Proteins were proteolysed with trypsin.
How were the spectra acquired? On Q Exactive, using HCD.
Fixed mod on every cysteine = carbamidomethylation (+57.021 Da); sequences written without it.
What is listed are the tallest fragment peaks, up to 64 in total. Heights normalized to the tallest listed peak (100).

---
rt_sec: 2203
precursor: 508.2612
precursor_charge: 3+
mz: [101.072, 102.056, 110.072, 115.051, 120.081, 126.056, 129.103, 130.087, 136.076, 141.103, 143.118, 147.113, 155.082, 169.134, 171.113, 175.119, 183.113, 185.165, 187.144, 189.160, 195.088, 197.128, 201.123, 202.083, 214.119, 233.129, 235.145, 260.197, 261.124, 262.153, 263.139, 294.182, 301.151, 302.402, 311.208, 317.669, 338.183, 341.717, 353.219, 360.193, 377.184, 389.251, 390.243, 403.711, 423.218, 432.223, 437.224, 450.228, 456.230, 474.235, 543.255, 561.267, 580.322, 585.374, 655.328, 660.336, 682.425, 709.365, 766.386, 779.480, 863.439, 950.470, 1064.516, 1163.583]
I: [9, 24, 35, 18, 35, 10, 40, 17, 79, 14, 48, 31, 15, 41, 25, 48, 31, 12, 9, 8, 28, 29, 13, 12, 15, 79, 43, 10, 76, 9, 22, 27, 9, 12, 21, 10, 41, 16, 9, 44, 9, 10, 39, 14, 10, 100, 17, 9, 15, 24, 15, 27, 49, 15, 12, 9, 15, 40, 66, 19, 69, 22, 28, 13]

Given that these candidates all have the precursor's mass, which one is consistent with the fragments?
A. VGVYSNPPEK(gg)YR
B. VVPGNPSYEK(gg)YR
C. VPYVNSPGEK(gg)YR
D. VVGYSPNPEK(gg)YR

C, which is VPYVNSPGEK(gg)YR. Matched b and y ions: 5 for A, 5 for B, 13 for C and 5 for D.

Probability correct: 99%
Explained peaks: 102.06 imm E; 136.08 imm Y; 155.08 int PG; 169.13 a2; 175.12 y1; 197.13 b2; 202.08 int NS; 214.12 int VN; 233.13 int PY-CO; 235.15 int YV-CO; 261.12 int PY; 263.14 int YV; 301.15 int VNS; 338.18 y2; 360.19 b3; 377.18 int YVN; 423.22 y6-H2O 2+; 432.22 y6 2+; 474.24 int PYVN; 561.27 int PYVNS; 580.32 y3; 660.34 b6; 709.37 y4; 766.39 y5; 863.44 y6; 950.47 y7; 1064.52 y8; 1163.58 y9